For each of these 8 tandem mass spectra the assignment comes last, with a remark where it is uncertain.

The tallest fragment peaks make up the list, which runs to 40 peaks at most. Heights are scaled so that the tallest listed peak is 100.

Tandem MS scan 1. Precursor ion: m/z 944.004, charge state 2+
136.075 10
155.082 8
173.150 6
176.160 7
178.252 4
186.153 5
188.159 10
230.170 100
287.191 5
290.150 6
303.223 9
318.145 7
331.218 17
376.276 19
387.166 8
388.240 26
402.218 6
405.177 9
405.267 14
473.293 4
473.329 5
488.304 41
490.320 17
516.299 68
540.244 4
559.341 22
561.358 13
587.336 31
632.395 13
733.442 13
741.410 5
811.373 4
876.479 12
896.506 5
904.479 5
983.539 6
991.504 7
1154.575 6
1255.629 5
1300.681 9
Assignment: [TMT6plex]-TGQAPGYSYTAANK[TMT6plex]
Est. probability: 0.99
Monoisotopic mass: 1885.9940 Da; Cleavages seen: 12 of 13; Protein's organism: Homo sapiens; Observed mass: 1885.993 Da
Assignments:
136.075 10 imm Y
155.082 8 internal PG
173.150 6 unknown
176.160 7 unknown
178.252 4 unknown
186.153 5 unknown
188.159 10 unknown
230.170 100 intact tag
287.191 5 unknown
290.150 6 unknown
303.223 9 a1+
318.145 7 internal PGY
331.218 17 b1+
376.276 19 y1+
387.166 8 unknown
388.240 26 b2+
402.218 6 unknown
405.177 9 internal PGYS
405.267 14 unknown
473.293 4 y2-NH3+
473.329 5 unknown
488.304 41 a3+
490.320 17 y2+
516.299 68 b3+
540.244 4 unknown
559.341 22 a4+
561.358 13 y3+
587.336 31 b4+
632.395 13 y4+
733.442 13 y5+
741.410 5 b6+
811.373 4 unknown
876.479 12 a7+
896.506 5 y6+
904.479 5 b7+
983.539 6 y7+
991.504 7 b8+
1154.575 6 b9+
1255.629 5 b10+
1300.681 9 y10+

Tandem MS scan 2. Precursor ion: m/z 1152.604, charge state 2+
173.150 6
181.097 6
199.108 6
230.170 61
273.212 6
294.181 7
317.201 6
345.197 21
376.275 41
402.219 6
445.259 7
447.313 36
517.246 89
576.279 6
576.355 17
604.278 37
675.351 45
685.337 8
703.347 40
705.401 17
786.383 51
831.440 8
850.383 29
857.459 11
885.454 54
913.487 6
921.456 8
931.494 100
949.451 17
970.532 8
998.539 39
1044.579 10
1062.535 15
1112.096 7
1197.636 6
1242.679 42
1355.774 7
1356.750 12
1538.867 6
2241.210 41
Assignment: [TMT6plex]-DGDSVM[Oxidation]VLPTIPEEEAK[TMT6plex]
Est. probability: 0.99
Monoisotopic mass: 2303.1972 Da; Cleavages seen: 14 of 16; Protein's organism: Homo sapiens; Observed mass: 2303.193 Da
Assignments:
173.150 6 unknown
181.097 6 internal PT-H2O
199.108 6 internal PT
230.170 61 intact tag
273.212 6 unknown
294.181 7 unknown
317.201 6 a1+
345.197 21 b1+
376.275 41 y1+
402.219 6 b2+
445.259 7 unknown
447.313 36 y2+
517.246 89 b3+
576.279 6 a4+
576.355 17 y3+
604.278 37 b4+
675.351 45 a5+
685.337 8 b5-H2O+
703.347 40 b5+
705.401 17 y4+
786.383 51 b6-CH4SO+
831.440 8 unknown
850.383 29 b6+
857.459 11 unknown
885.454 54 b7-CH4SO+
913.487 6 y6-H2O+
921.456 8 a7+
931.494 100 y6+
949.451 17 b7+
970.532 8 unknown
998.539 39 b8-CH4SO+
1044.579 10 y7+
1062.535 15 b8+
1112.096 7 unknown
1197.636 6 unknown
1242.679 42 y9+
1355.774 7 y10+
1356.750 12 unknown
1538.867 6 unknown
2241.210 41 unknown

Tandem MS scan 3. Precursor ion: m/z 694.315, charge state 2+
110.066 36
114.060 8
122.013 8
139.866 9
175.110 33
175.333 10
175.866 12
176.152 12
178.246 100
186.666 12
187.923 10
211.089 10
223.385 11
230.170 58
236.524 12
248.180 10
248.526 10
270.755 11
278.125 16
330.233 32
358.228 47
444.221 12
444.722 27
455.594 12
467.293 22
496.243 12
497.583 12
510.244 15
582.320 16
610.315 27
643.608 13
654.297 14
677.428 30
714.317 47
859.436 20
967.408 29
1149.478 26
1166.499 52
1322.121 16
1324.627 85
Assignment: [TMT6plex]-QHDM[Oxidation]GHMMR
Est. probability: 0.35
Other contenders: [TMT6plex]-QHDMGHMM[Oxidation]R (0.25); [TMT6plex]-QHDMGHM[Oxidation]MR (0.25)
Same sequence; the site is what is uncertain.
Protein's organism: Homo sapiens; Observed mass: 1386.615 Da
Assignments (top candidate):
110.066 36 unknown
114.060 8 unknown
122.013 8 unknown
139.866 9 unknown
175.110 33 unknown
175.333 10 unknown
175.866 12 unknown
176.152 12 unknown
178.246 100 unknown
186.666 12 unknown
187.923 10 unknown
211.089 10 unknown
223.385 11 unknown
230.170 58 intact tag
236.524 12 unknown
248.180 10 unknown
248.526 10 unknown
270.755 11 unknown
278.125 16 unknown
330.233 32 a1+
358.228 47 b1+
444.221 12 unknown
444.722 27 unknown
455.594 12 unknown
467.293 22 a2+
496.243 12 unknown
497.583 12 unknown
510.244 15 unknown
582.320 16 a3+
610.315 27 b3+
643.608 13 unknown
654.297 14 unknown
677.428 30 unknown
714.317 47 y6-CH4SO+
859.436 20 unknown
967.408 29 unknown
1149.478 26 unknown
1166.499 52 unknown
1322.121 16 unknown
1324.627 85 unknown

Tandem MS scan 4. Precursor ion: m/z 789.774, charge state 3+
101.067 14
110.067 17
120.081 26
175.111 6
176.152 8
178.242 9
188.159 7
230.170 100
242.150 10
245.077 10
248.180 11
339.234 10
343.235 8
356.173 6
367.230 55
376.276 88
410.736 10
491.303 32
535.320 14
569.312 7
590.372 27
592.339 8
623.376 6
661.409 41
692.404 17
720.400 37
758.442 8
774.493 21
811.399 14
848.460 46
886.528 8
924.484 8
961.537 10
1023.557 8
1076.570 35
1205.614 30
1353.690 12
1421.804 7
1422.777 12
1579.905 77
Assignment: [TMT6plex]-HPAGQQLDEFLQLAVDK[TMT6plex]
Est. probability: 0.99
Monoisotopic mass: 2366.3000 Da; Cleavages seen: 13 of 16; Protein's organism: Homo sapiens; Observed mass: 2366.300 Da
Assignments:
101.067 14 unknown
110.067 17 unknown
120.081 26 imm F
175.111 6 unknown
176.152 8 unknown
178.242 9 unknown
188.159 7 unknown
230.170 100 intact tag
242.150 10 internal QL
245.077 10 internal DE
248.180 11 unknown
339.234 10 a1+
343.235 8 unknown
356.173 6 unknown
367.230 55 b1+
376.276 88 y1+
410.736 10 unknown
491.303 32 y2+
535.320 14 b3+
569.312 7 unknown
590.372 27 y3+
592.339 8 b4+
623.376 6 unknown
661.409 41 y4+
692.404 17 a5+
720.400 37 b5+
758.442 8 unknown
774.493 21 y5+
811.399 14 unknown
848.460 46 b6+
886.528 8 unknown
924.484 8 unknown
961.537 10 b7+
1023.557 8 unknown
1076.570 35 b8+
1205.614 30 b9+
1353.690 12 unknown
1421.804 7 unknown
1422.777 12 unknown
1579.905 77 unknown

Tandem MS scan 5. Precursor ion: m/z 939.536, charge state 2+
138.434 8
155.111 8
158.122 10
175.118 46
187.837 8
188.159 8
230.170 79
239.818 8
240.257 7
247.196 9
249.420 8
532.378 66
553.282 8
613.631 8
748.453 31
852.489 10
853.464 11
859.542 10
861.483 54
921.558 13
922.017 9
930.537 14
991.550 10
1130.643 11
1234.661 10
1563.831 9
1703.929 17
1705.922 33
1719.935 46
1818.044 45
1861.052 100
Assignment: [TMT6plex]-GK[TMT6plex]NENESEK[TMT6plex]R
Est. probability: 0.90
Monoisotopic mass: 1877.0575 Da; Cleavages seen: 4 of 9; Observed mass: 1877.057 Da
Assignments:
138.434 8 unknown
155.111 8 unknown
158.122 10 unknown
175.118 46 y1+
187.837 8 unknown
188.159 8 unknown
230.170 79 intact tag
239.818 8 unknown
240.257 7 unknown
247.196 9 unknown
249.420 8 unknown
532.378 66 y2+
553.282 8 unknown
613.631 8 unknown
748.453 31 y4+
852.489 10 b9++
853.464 11 unknown
859.542 10 unknown
861.483 54 unknown
921.558 13 unknown
922.017 9 unknown
930.537 14 precursor-H2O++
991.550 10 y6+
1130.643 11 b6+
1234.661 10 unknown
1563.831 9 unknown
1703.929 17 b9+
1705.922 33 unknown
1719.935 46 unknown
1818.044 45 unknown
1861.052 100 unknown

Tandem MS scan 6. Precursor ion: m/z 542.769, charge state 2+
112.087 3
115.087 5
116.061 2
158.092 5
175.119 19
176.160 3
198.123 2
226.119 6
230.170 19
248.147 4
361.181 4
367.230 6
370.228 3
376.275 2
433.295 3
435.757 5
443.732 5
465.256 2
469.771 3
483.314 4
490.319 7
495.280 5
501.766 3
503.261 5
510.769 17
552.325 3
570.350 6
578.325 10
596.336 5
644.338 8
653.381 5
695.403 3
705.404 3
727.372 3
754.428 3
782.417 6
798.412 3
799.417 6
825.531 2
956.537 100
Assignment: [TMT6plex]-M[Oxidation]GLSM[Oxidation]ER
Est. probability: 0.60
Other contenders: other (0.40)
Observed mass: 1083.523 Da
Assignments:
112.087 3 imm R-NH3
115.087 5 unknown
116.061 2 unknown
158.092 5 y1-NH3+
175.119 19 y1+
176.160 3 unknown
198.123 2 unknown
226.119 6 unknown
230.170 19 intact tag
248.147 4 unknown
361.181 4 unknown
367.230 6 unknown
370.228 3 b2-CH4SO+
376.275 2 unknown
433.295 3 unknown
435.757 5 unknown
443.732 5 unknown
465.256 2 unknown
469.771 3 unknown
483.314 4 b3-CH4SO+
490.319 7 unknown
495.280 5 unknown
501.766 3 unknown
503.261 5 unknown
510.769 17 precursor-CH4SO++
552.325 3 unknown
570.350 6 unknown
578.325 10 unknown
596.336 5 unknown
644.338 8 y6-CH4SO+
653.381 5 unknown
695.403 3 unknown
705.404 3 unknown
727.372 3 unknown
754.428 3 unknown
782.417 6 unknown
798.412 3 unknown
799.417 6 unknown
825.531 2 unknown
956.537 100 unknown

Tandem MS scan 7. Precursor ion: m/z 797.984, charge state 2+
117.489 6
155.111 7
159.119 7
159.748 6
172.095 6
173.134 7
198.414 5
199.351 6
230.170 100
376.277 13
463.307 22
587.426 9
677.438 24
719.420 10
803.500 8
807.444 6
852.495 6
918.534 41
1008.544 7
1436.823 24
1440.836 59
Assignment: [TMT6plex]-K[TMT6plex]SEDTISK[TMT6plex]
Est. probability: 0.99
Monoisotopic mass: 1593.9546 Da; Cleavages seen: 5 of 7; Protein's organism: Homo sapiens; Observed mass: 1593.953 Da
Assignments:
117.489 6 unknown
155.111 7 unknown
159.119 7 unknown
159.748 6 unknown
172.095 6 unknown
173.134 7 unknown
198.414 5 unknown
199.351 6 unknown
230.170 100 intact tag
376.277 13 y1+
463.307 22 y2+
587.426 9 b1+
677.438 24 y4+
719.420 10 unknown
803.500 8 b3+
807.444 6 unknown
852.495 6 unknown
918.534 41 b4+
1008.544 7 y7+
1436.823 24 unknown
1440.836 59 unknown

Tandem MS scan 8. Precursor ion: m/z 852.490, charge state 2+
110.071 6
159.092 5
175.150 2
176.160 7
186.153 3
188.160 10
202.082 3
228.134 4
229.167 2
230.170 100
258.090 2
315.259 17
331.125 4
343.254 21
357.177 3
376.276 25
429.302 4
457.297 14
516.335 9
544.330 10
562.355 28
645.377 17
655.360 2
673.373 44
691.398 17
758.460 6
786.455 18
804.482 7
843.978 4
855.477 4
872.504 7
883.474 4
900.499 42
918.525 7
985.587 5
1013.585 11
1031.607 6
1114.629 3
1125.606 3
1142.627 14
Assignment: [TMT6plex]-LNSELNIEWK[TMT6plex]
Est. probability: 0.99
Monoisotopic mass: 1702.9660 Da; Cleavages seen: 9 of 9; Protein's organism: Homo sapiens; Observed mass: 1702.965 Da
Assignments:
110.071 6 unknown
159.092 5 imm W
175.150 2 unknown
176.160 7 unknown
186.153 3 unknown
188.160 10 unknown
202.082 3 internal NS
228.134 4 internal LN
229.167 2 unknown
230.170 100 intact tag
258.090 2 unknown
315.259 17 a1+
331.125 4 internal NSE
343.254 21 b1+
357.177 3 internal ELN
376.276 25 y1+
429.302 4 a2+
457.297 14 b2+
516.335 9 a3+
544.330 10 b3+
562.355 28 y2+
645.377 17 a4+
655.360 2 b4-H2O+
673.373 44 b4+
691.398 17 y3+
758.460 6 a5+
786.455 18 b5+
804.482 7 y4+
843.978 4 precursor-NH3++
855.477 4 unknown
872.504 7 a6+
883.474 4 b6-NH3+
900.499 42 b6+
918.525 7 y5+
985.587 5 a7+
1013.585 11 b7+
1031.607 6 y6+
1114.629 3 a8+
1125.606 3 b8-NH3+
1142.627 14 b8+

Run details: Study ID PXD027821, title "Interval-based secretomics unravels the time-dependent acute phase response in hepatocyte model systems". The analysed material came from Homo sapiens. The proteins were cleaved with trypsin. Run on Q Exactive.